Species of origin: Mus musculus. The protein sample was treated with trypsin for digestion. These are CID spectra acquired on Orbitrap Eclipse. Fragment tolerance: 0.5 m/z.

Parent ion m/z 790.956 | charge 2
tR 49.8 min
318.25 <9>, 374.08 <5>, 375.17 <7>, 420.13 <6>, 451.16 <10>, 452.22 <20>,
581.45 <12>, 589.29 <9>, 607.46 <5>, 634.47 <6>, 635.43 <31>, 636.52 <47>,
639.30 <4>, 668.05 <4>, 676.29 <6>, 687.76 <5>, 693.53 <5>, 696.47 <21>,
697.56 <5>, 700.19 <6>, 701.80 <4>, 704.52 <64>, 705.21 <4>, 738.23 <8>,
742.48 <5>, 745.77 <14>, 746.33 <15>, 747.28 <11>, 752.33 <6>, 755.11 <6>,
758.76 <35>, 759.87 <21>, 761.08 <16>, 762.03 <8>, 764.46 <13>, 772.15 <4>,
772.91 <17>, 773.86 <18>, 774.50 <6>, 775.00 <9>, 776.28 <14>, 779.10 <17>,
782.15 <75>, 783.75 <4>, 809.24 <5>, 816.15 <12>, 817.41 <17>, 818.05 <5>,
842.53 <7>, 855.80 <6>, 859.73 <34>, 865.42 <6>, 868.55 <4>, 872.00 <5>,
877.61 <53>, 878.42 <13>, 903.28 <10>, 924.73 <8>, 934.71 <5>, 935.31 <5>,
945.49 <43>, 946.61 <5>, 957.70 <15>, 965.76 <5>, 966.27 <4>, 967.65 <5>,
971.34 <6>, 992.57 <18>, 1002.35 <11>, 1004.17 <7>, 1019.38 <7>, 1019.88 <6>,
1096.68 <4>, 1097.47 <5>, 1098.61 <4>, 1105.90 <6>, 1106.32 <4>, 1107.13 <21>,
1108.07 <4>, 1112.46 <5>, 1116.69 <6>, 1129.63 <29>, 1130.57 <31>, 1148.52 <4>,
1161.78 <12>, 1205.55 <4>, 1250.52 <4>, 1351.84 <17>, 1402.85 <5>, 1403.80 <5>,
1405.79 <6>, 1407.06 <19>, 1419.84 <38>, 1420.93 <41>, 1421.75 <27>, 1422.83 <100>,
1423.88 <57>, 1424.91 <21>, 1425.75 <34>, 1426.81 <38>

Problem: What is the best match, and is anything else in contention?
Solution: (tmtpro)-FHDLQGQK(tmtpro) (0.99)

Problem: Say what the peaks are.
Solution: 636.52 [y_3], 764.46 [y_4], 877.61 [y_5], 992.57 [y_6], 1129.63 [y_7], 452.22 [b_1], 589.29 [b_2], 704.52 [b_3], 817.41 [b_4], 945.49 [b_5], 1130.57 [b_7], 676.29 [a_3], 782.15 [precursor-H2O++], 878.42 [y_5 iso1], 946.61 [b_5 iso1]

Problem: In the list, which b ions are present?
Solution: b1, b2, b3, b4, b5 and b7.

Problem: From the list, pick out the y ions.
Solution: y3, y4, y5, y6 and y7.

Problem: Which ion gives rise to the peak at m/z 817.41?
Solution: It is b_4 at m/z 817.41: the first 4 residues (FHDL), charge 1+.

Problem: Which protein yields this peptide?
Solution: Retinol dehydrogenase 12 (Rdh12, Q8BYK4), residues 185 to 192.